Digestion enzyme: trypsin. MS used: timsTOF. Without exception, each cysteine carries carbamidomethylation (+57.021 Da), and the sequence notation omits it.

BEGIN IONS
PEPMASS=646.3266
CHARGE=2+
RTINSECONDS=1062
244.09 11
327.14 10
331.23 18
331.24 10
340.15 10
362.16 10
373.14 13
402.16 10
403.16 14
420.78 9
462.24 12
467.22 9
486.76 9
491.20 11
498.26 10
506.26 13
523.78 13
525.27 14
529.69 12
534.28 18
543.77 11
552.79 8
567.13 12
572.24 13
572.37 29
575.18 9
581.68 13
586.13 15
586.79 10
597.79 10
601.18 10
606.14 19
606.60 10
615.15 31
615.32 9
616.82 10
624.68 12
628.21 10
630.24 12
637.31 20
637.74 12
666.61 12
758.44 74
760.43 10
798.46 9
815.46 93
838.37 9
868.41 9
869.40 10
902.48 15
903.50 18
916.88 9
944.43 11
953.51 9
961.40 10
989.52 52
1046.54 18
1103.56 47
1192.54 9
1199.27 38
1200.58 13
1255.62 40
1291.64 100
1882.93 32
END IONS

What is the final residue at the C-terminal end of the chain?
Lysine (K)

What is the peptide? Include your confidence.
TSGGSSGGEGALLAK, 0.99

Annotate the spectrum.
1291.64 → precursor
815.46 → y9
758.44 → y8
989.52 → y11
1103.56 → y13
572.37 → y6
637.31 → precursor-H2O^2+
1046.54 → y12
902.48 → y10
523.78 → y12^2+
543.77 → y13-NH3^2+
244.09 → internal GGE
586.79 → y14-H2O^2+
331.24 → y3
961.40 → b12
486.76 → y11-NH3^2+

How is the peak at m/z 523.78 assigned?
m/z 523.78 represents y12^2+, namely the last 12 residues (GSSGGEGALLAK), charge 2+.

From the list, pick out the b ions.
b12.